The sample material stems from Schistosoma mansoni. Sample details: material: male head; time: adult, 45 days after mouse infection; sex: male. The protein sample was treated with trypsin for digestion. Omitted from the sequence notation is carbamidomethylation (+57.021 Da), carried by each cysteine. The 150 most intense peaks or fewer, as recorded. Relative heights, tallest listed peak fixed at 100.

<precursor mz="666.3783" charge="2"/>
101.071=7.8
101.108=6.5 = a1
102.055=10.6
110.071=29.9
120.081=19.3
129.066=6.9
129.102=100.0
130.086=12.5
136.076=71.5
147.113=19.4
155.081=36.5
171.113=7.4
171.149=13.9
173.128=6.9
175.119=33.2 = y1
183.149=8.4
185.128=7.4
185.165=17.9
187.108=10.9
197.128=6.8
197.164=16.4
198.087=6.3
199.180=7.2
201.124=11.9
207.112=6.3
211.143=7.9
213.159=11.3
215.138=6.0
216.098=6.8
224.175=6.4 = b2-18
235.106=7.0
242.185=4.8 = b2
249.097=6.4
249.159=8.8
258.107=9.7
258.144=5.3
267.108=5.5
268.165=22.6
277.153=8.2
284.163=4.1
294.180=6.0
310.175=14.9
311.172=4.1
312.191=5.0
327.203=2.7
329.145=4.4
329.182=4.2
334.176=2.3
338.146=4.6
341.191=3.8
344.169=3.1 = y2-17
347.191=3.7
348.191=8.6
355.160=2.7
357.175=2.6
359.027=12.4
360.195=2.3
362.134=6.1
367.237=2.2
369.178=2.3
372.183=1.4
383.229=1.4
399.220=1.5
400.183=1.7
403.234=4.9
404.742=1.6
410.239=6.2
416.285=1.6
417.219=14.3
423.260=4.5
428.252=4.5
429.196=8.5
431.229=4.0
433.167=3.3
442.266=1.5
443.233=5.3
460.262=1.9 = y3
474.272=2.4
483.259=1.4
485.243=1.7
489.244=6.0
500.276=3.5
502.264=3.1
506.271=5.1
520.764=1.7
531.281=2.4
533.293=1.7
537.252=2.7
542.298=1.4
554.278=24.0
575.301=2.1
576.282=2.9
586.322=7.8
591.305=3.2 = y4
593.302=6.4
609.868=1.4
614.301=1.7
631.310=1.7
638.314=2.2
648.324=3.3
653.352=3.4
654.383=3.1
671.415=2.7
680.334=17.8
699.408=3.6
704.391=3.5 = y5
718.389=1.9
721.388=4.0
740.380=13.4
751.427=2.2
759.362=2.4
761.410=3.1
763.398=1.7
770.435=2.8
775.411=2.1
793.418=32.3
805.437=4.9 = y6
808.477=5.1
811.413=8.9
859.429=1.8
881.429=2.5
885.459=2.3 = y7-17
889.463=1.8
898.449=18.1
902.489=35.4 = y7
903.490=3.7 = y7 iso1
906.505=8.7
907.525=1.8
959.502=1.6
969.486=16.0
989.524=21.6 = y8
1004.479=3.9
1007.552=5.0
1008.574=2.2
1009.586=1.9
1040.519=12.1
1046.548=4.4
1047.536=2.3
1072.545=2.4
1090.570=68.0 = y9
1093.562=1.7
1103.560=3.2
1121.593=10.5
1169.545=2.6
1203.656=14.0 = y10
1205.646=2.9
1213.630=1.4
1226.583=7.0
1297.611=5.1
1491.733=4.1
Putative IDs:
* KITSPTLMVWR (99%)
Calculated mass: 1330.7431 Da
Error: -0.8 ppm
Measured neutral mass: 1330.742 Da
Order taken from the database: V9-W10
Further peaks fit a co-eluting peptide: VVPGLYAAGEAASASVHGANR [z=3] - 417.219 (y4), 554.278 (y5), 740.380 (y7), 811.413 (y8), 898.449 (y9), 969.486 (y10), 1040.519 (y11), 1226.583 (y13)